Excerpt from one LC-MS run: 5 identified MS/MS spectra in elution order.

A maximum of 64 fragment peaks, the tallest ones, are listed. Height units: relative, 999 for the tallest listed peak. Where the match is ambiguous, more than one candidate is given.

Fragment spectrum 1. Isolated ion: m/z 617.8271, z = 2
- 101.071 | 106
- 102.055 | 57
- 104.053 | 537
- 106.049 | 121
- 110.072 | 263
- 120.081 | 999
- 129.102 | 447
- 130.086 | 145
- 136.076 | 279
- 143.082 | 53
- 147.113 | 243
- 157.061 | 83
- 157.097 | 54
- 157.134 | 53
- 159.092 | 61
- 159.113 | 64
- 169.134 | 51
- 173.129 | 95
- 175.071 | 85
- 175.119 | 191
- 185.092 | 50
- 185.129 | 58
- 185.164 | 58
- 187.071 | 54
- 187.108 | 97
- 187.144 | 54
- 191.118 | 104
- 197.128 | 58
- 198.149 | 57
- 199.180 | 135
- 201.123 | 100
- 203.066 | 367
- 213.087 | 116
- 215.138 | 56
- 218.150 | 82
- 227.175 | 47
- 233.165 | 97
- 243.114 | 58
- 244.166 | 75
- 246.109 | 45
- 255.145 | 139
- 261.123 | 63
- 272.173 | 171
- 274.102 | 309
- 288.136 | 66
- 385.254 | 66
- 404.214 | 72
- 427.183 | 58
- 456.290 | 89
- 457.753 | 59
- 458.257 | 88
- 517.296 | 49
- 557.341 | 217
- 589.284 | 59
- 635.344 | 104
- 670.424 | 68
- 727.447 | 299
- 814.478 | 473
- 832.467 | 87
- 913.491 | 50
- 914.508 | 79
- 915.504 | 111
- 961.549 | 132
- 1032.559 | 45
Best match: SDAFSGLTALPR
Chance of being right: 0.99
Alternative assignments: n/a
Chemical formula: C54H87N15O18; Bond coverage: 10 of 11; Species: Homo sapiens
Labelled peaks:
- 101.071 | 106 unassigned
- 102.055 | 57 unassigned
- 104.053 | 537 unassigned
- 106.049 | 121 unassigned
- 110.072 | 263 unassigned
- 120.081 | 999 Imm-F
- 129.102 | 447 unassigned
- 130.086 | 145 unassigned
- 136.076 | 279 unassigned
- 143.082 | 53 unassigned
- 147.113 | 243 unassigned
- 157.061 | 83 unassigned
- 157.097 | 54 unassigned
- 157.134 | 53 AL-CO internal
- 159.092 | 61 unassigned
- 159.113 | 64 unassigned
- 169.134 | 51 unassigned
- 173.129 | 95 unassigned
- 175.071 | 85 a2
- 175.119 | 191 y1
- 185.092 | 50 unassigned
- 185.129 | 58 AL internal
- 185.164 | 58 unassigned
- 187.071 | 54 DA internal
- 187.108 | 97 unassigned
- 187.144 | 54 LT-CO internal
- 191.118 | 104 unassigned
- 197.128 | 58 LT-H2O internal
- 198.149 | 57 unassigned
- 199.180 | 135 unassigned
- 201.123 | 100 unassigned
- 203.066 | 367 b2
- 213.087 | 116 unassigned
- 215.138 | 56 LT internal
- 218.150 | 82 unassigned
- 227.175 | 47 unassigned
- 233.165 | 97 unassigned
- 243.114 | 58 unassigned
- 244.166 | 75 unassigned
- 246.109 | 45 a3
- 255.145 | 139 y2-NH3
- 261.123 | 63 unassigned
- 272.173 | 171 y2
- 274.102 | 309 b3
- 288.136 | 66 unassigned
- 385.254 | 66 y3
- 404.214 | 72 unassigned
- 427.183 | 58 unassigned
- 456.290 | 89 y4
- 457.753 | 59 unassigned
- 458.257 | 88 unassigned
- 517.296 | 49 unassigned
- 557.341 | 217 y5
- 589.284 | 59 unassigned
- 635.344 | 104 unassigned
- 670.424 | 68 y6
- 727.447 | 299 y7
- 814.478 | 473 y8
- 832.467 | 87 unassigned
- 913.491 | 50 unassigned
- 914.508 | 79 unassigned
- 915.504 | 111 unassigned
- 961.549 | 132 y9
- 1032.559 | 45 unassigned

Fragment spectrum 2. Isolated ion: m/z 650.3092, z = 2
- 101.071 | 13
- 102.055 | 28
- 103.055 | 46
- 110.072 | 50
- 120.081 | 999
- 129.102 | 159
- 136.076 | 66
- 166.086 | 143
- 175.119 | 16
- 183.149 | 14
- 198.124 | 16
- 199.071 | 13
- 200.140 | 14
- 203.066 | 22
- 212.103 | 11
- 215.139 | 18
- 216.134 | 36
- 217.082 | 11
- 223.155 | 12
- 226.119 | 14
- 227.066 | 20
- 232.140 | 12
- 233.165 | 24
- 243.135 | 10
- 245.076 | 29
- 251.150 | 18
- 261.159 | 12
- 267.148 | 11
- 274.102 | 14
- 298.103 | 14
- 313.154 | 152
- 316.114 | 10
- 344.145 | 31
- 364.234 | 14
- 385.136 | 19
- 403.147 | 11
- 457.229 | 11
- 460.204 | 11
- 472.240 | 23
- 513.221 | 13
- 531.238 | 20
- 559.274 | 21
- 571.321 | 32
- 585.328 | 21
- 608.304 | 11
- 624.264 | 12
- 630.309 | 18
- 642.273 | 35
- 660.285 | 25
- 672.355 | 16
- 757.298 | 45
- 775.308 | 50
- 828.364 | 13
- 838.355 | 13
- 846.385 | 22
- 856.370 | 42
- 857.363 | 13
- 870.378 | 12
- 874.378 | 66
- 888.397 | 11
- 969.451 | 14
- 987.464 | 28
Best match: EDASKEDVIFF
Chance of being right: 0.99
Alternative assignments: n/a
Chemical formula: C59H86N12O21; Bond coverage: 9 of 10; Species: Homo sapiens
Labelled peaks:
- 101.071 | 13 unassigned
- 102.055 | 28 a1
- 103.055 | 46 unassigned
- 110.072 | 50 unassigned
- 120.081 | 999 Imm-F
- 129.102 | 159 unassigned
- 136.076 | 66 unassigned
- 166.086 | 143 y1
- 175.119 | 16 unassigned
- 183.149 | 14 unassigned
- 198.124 | 16 SK-H2O internal
- 199.071 | 13 unassigned
- 200.140 | 14 unassigned
- 203.066 | 22 unassigned
- 212.103 | 11 unassigned
- 215.139 | 18 unassigned
- 216.134 | 36 SK internal
- 217.082 | 11 a2
- 223.155 | 12 unassigned
- 226.119 | 14 unassigned
- 227.066 | 20 b2-H2O
- 232.140 | 12 unassigned
- 233.165 | 24 IF-CO internal
- 243.135 | 10 unassigned
- 245.076 | 29 b2
- 251.150 | 18 unassigned
- 261.159 | 12 IF internal
- 267.148 | 11 unassigned
- 274.102 | 14 DAS internal
- 298.103 | 14 b3-H2O
- 313.154 | 152 y2
- 316.114 | 10 b3
- 344.145 | 31 EDV internal
- 364.234 | 14 unassigned
- 385.136 | 19 b4-H2O
- 403.147 | 11 b4
- 457.229 | 11 EDVI internal
- 460.204 | 11 SKED internal
- 472.240 | 23 KEDV internal
- 513.221 | 13 unassigned
- 531.238 | 20 b5
- 559.274 | 21 unassigned
- 571.321 | 32 unassigned
- 585.328 | 21 unassigned
- 608.304 | 11 unassigned
- 624.264 | 12 unassigned
- 630.309 | 18 unassigned
- 642.273 | 35 b6-H2O
- 660.285 | 25 b6
- 672.355 | 16 unassigned
- 757.298 | 45 b7-H2O
- 775.308 | 50 b7
- 828.364 | 13 unassigned
- 838.355 | 13 unassigned
- 846.385 | 22 a8
- 856.370 | 42 b8-H2O
- 857.363 | 13 b8-NH3
- 870.378 | 12 unassigned
- 874.378 | 66 b8
- 888.397 | 11 unassigned
- 969.451 | 14 b9-H2O
- 987.464 | 28 b9

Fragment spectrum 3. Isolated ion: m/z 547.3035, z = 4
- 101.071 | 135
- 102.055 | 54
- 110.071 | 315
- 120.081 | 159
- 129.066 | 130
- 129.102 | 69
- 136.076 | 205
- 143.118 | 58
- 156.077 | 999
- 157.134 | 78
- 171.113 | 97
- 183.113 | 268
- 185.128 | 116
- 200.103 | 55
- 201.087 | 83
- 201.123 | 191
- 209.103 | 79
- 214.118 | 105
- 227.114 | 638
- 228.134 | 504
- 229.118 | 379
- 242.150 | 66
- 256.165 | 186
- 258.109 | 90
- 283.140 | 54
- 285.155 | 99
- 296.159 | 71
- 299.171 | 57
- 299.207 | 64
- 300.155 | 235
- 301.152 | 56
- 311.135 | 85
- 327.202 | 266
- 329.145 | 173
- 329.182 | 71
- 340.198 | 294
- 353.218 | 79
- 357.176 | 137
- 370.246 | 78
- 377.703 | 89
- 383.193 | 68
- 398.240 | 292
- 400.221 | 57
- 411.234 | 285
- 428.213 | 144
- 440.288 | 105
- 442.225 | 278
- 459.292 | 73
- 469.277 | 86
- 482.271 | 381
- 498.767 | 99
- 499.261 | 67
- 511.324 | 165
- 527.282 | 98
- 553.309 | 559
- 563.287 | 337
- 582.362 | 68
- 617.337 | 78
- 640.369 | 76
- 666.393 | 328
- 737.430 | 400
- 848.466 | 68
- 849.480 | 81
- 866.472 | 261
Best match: RYPTVHEIEVIGGYLALQK
Chance of being right: 0.90
Alternative assignments: n/a
Chemical formula: C101H160N26O28; Bond coverage: 7 of 18; Species: Homo sapiens
Labelled peaks:
- 101.071 | 135 Imm-Q
- 102.055 | 54 Imm-E
- 110.071 | 315 Imm-H
- 120.081 | 159 unassigned
- 129.066 | 130 unassigned
- 129.102 | 69 y1-H2O
- 136.076 | 205 Imm-Y
- 143.118 | 58 unassigned
- 156.077 | 999 unassigned
- 157.134 | 78 unassigned
- 171.113 | 97 unassigned
- 183.113 | 268 unassigned
- 185.128 | 116 unassigned
- 200.103 | 55 unassigned
- 201.087 | 83 unassigned
- 201.123 | 191 unassigned
- 209.103 | 79 unassigned
- 214.118 | 105 unassigned
- 227.114 | 638 unassigned
- 228.134 | 504 unassigned
- 229.118 | 379 unassigned
- 242.150 | 66 unassigned
- 256.165 | 186 unassigned
- 258.109 | 90 unassigned
- 283.140 | 54 unassigned
- 285.155 | 99 unassigned
- 296.159 | 71 unassigned
- 299.171 | 57 unassigned
- 299.207 | 64 unassigned
- 300.155 | 235 unassigned
- 301.152 | 56 unassigned
- 311.135 | 85 unassigned
- 327.202 | 266 unassigned
- 329.145 | 173 unassigned
- 329.182 | 71 unassigned
- 340.198 | 294 unassigned
- 353.218 | 79 unassigned
- 357.176 | 137 unassigned
- 370.246 | 78 y3-H2O
- 377.703 | 89 b6++
- 383.193 | 68 unassigned
- 398.240 | 292 unassigned
- 400.221 | 57 unassigned
- 411.234 | 285 unassigned
- 428.213 | 144 unassigned
- 440.288 | 105 unassigned
- 442.225 | 278 b7++
- 459.292 | 73 y4
- 469.277 | 86 unassigned
- 482.271 | 381 unassigned
- 498.767 | 99 b8++
- 499.261 | 67 unassigned
- 511.324 | 165 unassigned
- 527.282 | 98 unassigned
- 553.309 | 559 unassigned
- 563.287 | 337 b9++
- 582.362 | 68 unassigned
- 617.337 | 78 b5
- 640.369 | 76 unassigned
- 666.393 | 328 unassigned
- 737.430 | 400 unassigned
- 848.466 | 68 unassigned
- 849.480 | 81 y8
- 866.472 | 261 unassigned

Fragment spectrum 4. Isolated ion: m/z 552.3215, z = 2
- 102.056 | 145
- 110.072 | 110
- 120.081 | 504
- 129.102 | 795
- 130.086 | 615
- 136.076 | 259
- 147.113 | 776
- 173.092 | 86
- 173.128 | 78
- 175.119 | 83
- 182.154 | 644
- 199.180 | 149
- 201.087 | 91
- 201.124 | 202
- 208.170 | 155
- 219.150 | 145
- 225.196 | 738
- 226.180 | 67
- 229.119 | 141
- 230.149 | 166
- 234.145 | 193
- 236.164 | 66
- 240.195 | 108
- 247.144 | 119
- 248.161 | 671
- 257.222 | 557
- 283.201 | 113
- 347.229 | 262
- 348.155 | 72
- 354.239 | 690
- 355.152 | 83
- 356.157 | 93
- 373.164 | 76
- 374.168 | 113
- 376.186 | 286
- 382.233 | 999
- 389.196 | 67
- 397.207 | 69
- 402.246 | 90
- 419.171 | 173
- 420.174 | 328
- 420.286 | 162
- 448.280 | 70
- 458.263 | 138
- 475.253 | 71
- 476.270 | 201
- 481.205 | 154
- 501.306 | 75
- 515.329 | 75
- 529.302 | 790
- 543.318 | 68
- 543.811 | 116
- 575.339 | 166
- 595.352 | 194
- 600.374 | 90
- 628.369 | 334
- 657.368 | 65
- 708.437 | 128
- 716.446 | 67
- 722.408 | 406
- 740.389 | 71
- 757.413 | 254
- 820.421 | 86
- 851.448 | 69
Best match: KLSAEVESLK
Chance of being right: 0.90
Alternative assignments: n/a
Chemical formula: C48H86N12O17; Bond coverage: 4 of 9; Species: Homo sapiens
Labelled peaks:
- 102.056 | 145 Imm-E
- 110.072 | 110 unassigned
- 120.081 | 504 unassigned
- 129.102 | 795 y1-H2O
- 130.086 | 615 y1-NH3
- 136.076 | 259 unassigned
- 147.113 | 776 y1
- 173.092 | 86 unassigned
- 173.128 | 78 unassigned
- 175.119 | 83 unassigned
- 182.154 | 644 unassigned
- 199.180 | 149 unassigned
- 201.087 | 91 unassigned
- 201.124 | 202 unassigned
- 208.170 | 155 unassigned
- 219.150 | 145 unassigned
- 225.196 | 738 unassigned
- 226.180 | 67 unassigned
- 229.119 | 141 unassigned
- 230.149 | 166 unassigned
- 234.145 | 193 unassigned
- 236.164 | 66 unassigned
- 240.195 | 108 unassigned
- 247.144 | 119 unassigned
- 248.161 | 671 unassigned
- 257.222 | 557 unassigned
- 283.201 | 113 unassigned
- 347.229 | 262 y3
- 348.155 | 72 unassigned
- 354.239 | 690 unassigned
- 355.152 | 83 unassigned
- 356.157 | 93 unassigned
- 373.164 | 76 unassigned
- 374.168 | 113 unassigned
- 376.186 | 286 unassigned
- 382.233 | 999 unassigned
- 389.196 | 67 unassigned
- 397.207 | 69 unassigned
- 402.246 | 90 unassigned
- 419.171 | 173 unassigned
- 420.174 | 328 unassigned
- 420.286 | 162 unassigned
- 448.280 | 70 unassigned
- 458.263 | 138 y4-H2O
- 475.253 | 71 unassigned
- 476.270 | 201 y4
- 481.205 | 154 unassigned
- 501.306 | 75 a5
- 515.329 | 75 unassigned
- 529.302 | 790 b5
- 543.318 | 68 parent-H2O++
- 543.811 | 116 parent-NH3++
- 575.339 | 166 y5
- 595.352 | 194 unassigned
- 600.374 | 90 a6
- 628.369 | 334 b6
- 657.368 | 65 unassigned
- 708.437 | 128 unassigned
- 716.446 | 67 unassigned
- 722.408 | 406 unassigned
- 740.389 | 71 b7-NH3
- 757.413 | 254 b7
- 820.421 | 86 unassigned
- 851.448 | 69 unassigned

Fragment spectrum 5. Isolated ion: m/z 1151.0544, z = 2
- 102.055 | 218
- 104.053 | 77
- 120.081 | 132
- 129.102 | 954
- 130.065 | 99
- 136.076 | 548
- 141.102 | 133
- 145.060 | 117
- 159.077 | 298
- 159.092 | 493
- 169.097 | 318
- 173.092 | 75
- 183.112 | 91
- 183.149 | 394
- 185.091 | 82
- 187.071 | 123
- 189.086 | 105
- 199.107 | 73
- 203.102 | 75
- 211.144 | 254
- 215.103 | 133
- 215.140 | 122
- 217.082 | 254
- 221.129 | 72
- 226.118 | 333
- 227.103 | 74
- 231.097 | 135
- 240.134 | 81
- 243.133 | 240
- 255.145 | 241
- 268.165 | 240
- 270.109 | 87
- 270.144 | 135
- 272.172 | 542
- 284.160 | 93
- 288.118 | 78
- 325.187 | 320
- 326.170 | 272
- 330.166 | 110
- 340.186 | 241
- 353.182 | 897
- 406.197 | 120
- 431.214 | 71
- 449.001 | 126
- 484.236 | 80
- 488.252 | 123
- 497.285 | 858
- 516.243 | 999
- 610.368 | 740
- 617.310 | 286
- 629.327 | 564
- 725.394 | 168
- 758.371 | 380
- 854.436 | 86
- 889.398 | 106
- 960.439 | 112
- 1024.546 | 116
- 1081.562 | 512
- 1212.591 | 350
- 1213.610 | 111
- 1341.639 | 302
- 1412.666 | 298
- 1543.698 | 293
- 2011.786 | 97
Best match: (-17.03)-QQIYLEMAEMGGLEDLPQPR
Chance of being right: 0.99
Alternative assignments: n/a
Chemical formula: C100H157N25O33S2; Bond coverage: 14 of 19; Species: Homo sapiens
Labelled peaks:
- 102.055 | 218 Imm-E
- 104.053 | 77 Imm-M
- 120.081 | 132 unassigned
- 129.102 | 954 unassigned
- 130.065 | 99 unassigned
- 136.076 | 548 Imm-Y
- 141.102 | 133 unassigned
- 145.060 | 117 unassigned
- 159.077 | 298 unassigned
- 159.092 | 493 unassigned
- 169.097 | 318 unassigned
- 173.092 | 75 unassigned
- 183.112 | 91 unassigned
- 183.149 | 394 LP-CO internal
- 185.091 | 82 unassigned
- 187.071 | 123 unassigned
- 189.086 | 105 unassigned
- 199.107 | 73 unassigned
- 203.102 | 75 unassigned
- 211.144 | 254 LP internal
- 215.103 | 133 unassigned
- 215.140 | 122 LE-CO internal
- 217.082 | 254 unassigned
- 221.129 | 72 unassigned
- 226.118 | 333 PQ internal
- 227.103 | 74 unassigned
- 231.097 | 135 unassigned
- 240.134 | 81 unassigned
- 243.133 | 240 LE internal
- 255.145 | 241 y2-NH3
- 268.165 | 240 unassigned
- 270.109 | 87 unassigned
- 270.144 | 135 unassigned
- 272.172 | 542 y2
- 284.160 | 93 unassigned
- 288.118 | 78 unassigned
- 325.187 | 320 a3
- 326.170 | 272 DLP internal
- 330.166 | 110 unassigned
- 340.186 | 241 unassigned
- 353.182 | 897 b3
- 406.197 | 120 YLE internal
- 431.214 | 71 unassigned
- 449.001 | 126 unassigned
- 484.236 | 80 unassigned
- 488.252 | 123 a4
- 497.285 | 858 y4
- 516.243 | 999 b4
- 610.368 | 740 y5
- 617.310 | 286 unassigned
- 629.327 | 564 b5
- 725.394 | 168 y6
- 758.371 | 380 b6
- 854.436 | 86 y7
- 889.398 | 106 b7
- 960.439 | 112 b8
- 1024.546 | 116 y9
- 1081.562 | 512 y10
- 1212.591 | 350 y11
- 1213.610 | 111 unassigned
- 1341.639 | 302 y12
- 1412.666 | 298 y13
- 1543.698 | 293 y14
- 2011.786 | 97 unassigned

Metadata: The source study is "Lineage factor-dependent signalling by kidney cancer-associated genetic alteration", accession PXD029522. Origin (species): Homo sapiens. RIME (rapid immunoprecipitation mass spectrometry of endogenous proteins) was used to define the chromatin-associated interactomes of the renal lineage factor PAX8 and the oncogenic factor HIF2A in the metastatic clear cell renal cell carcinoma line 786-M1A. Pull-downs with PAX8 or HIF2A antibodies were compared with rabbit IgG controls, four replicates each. Conditions of this sample: material: cells; health: clear cell renal cell carcinoma; treatment: anti-HIF2A pull-down. The protease used was trypsin. MS/MS on Q Exactive, fragmentation by HCD.